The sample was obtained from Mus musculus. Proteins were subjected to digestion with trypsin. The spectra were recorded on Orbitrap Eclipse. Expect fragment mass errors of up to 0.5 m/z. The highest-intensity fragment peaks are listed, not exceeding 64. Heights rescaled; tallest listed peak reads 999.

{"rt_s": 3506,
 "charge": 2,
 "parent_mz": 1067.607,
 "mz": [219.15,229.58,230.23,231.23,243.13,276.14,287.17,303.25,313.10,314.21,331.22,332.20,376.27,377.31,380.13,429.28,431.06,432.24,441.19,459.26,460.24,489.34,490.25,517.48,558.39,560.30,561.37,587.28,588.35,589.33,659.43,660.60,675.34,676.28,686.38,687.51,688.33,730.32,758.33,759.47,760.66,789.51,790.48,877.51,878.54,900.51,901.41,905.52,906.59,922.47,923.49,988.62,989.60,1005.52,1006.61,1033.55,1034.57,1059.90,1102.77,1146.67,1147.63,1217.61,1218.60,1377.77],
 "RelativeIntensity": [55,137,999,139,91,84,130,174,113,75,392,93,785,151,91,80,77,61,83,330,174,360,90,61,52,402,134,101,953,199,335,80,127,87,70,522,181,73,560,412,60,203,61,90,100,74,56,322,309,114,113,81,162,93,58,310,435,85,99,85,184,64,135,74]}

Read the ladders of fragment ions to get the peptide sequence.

The uncharged mass of the precursor at m/z 1067.607 (2+) is 2133.199 Da.

From a start of water plus a proton (19.018), the y ions read from the C-terminal end:
y1 376.27: +357.25 = K(+229.16)
y2 489.34: +113.07 = L/I
y3 675.34: +186.00 = W
y4 789.51: +114.17 = N
y6 988.62: +199.11 = a gap that fits A + Q (order open)
Spacing between the final y ion and MH+: 1145.59 = an unassigned stretch

b series | from N-terminus | start H+ (1.007):
b1 331.22: +330.21 = T with the terminal +229.16
b2 459.26: +128.04 = Q
b3 588.35: +129.09 = E
b4 687.51: +99.16 = V
b5 758.33: +70.82 = A
b6 905.52: +147.19 = F
b7 1033.55: +128.03 = Q
b8 1146.67: +113.12 = L/I
b9 1217.61: +70.94 = A

The complement of y 789.51 lies 128.09 from b 1217.61: Q

The matched peptide is [+229.1629]-TQEVAFQLAQNWIK[+229.1629], calculated mass 2133.199 Da. Telling L from I takes more than these masses.

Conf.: 99%
Identified fragments: b3+ (588.35), y1+ (376.27), b5+ (758.33), b4+ (687.51), a3+ (560.30), b1+ (331.22), y2+ (489.34), a4+ (659.43), b2+ (459.26), b6+ (905.52), b7+ (1033.55), y4+ (789.51), b3+ M+1 (589.33), b4+ M+1 (688.33), a1+ (303.25), y1+ M+1 (377.31), y3+ (675.34), a7+ (1005.52), a6+ (877.51), y2+ M+1 (490.25), b8+ (1146.67), b2-H2O+ (441.19), y6+ (988.62), y5-NH3+ (900.51), b9+ (1217.61), y4+ M+1 (790.48)